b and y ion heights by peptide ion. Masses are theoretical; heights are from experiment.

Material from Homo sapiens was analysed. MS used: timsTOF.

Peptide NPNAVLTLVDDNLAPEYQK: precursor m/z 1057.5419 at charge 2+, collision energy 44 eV
```
275.171|64 y2
326.146|136 b3
397.183|315 b4
438.235|98 y3
496.251|412 b5
567.277|58 y4
609.336|438 b6
664.330|999 y5
710.383|205 b7
735.367|320 y6
823.467|125 b8
848.451|77 y7
922.536|92 b9
962.494|91 y8
1037.563|100 b10
1077.521|76 y9
1152.589|42 b11
1192.548|188 y10
1266.632|51 b12
1291.616|148 y11
1379.717|90 b13
1404.701|96 y12
1450.754|33 b14
1505.748|134 y13
1547.806|87 b15
1618.832|44 y14
1676.849|45 b16
```

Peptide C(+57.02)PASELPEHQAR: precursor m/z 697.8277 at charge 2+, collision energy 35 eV
```
329.128|720 b3
374.215|708 y3
416.160|351 b4
511.274|466 y4
545.202|581 b5
640.316|642 y5
658.286|563 b6
737.369|315 y6
755.339|254 b7
850.453|999 y7
979.496|388 y8
1021.441|442 b9
1066.528|448 y9
1137.565|218 y10
1220.536|218 b11
```

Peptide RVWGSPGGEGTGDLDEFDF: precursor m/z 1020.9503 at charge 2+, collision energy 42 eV
```
256.177|369 b2
428.182|286 y3
442.256|461 b3
499.278|635 b4
557.224|271 y4
586.310|999 b5
672.251|500 y5
683.362|184 b6
740.384|417 b7
785.335|194 y6
797.405|485 b8
900.362|315 y7
926.448|281 b9
957.384|160 y8
983.469|136 b10
1058.431|446 y9
1084.517|175 b11
1115.453|271 y10
1141.538|247 b12
1256.565|204 b13
1301.517|194 y12
1369.650|238 b14
1455.591|199 y14
1484.676|155 b15
1613.719|213 b16
```

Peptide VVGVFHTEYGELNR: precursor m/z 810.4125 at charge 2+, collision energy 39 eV
```
256.166|457 b3
355.234|999 b4
502.302|405 b5
588.310|438 y5
639.361|529 b6
751.373|810 y6
869.452|516 b8
880.416|490 y7
981.464|392 y8
1032.515|294 b9
1118.522|255 y9
1265.591|255 y10
1331.663|215 b12
1421.681|405 y12
```

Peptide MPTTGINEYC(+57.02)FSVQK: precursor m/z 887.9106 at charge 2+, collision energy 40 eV
```
275.171|946 y2
431.196|519 b4
461.272|706 y4
601.301|679 b6
608.340|773 y5
715.344|573 b7
768.371|719 y6
844.387|999 b8
931.434|693 y7
1007.450|519 b9
1060.477|519 y8
1167.481|573 b10
1174.520|999 y9
1344.625|613 y11
1401.581|959 b12
1445.673|826 y12
1546.721|773 y13
```

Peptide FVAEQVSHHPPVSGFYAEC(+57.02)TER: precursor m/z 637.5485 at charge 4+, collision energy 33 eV
```
347.645|281 y5 2+
405.209|127 y3
565.240|125 y4
566.780|114 b10 2+
575.282|82 b5
664.841|174 b12 2+
674.351|102 b6
694.282|999 y5
736.868|165 b14 2+
756.843|142 y13 2+
761.383|153 b7
765.320|185 y6
810.402|261 b15 2+
825.372|118 y14 2+
891.934|113 b16 2+
898.442|87 b8
927.452|153 b17 2+
928.383|85 y7
991.973|216 b18 2+
1035.501|218 b9
1132.473|125 y9
1415.626|78 y12
1415.707|153 b13
```

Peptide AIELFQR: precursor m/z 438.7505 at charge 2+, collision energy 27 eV
```
303.178|192 y2
314.171|61 b3
427.255|173 b4
450.246|135 y3
563.330|383 y4
692.373|999 y5
805.457|101 y6
```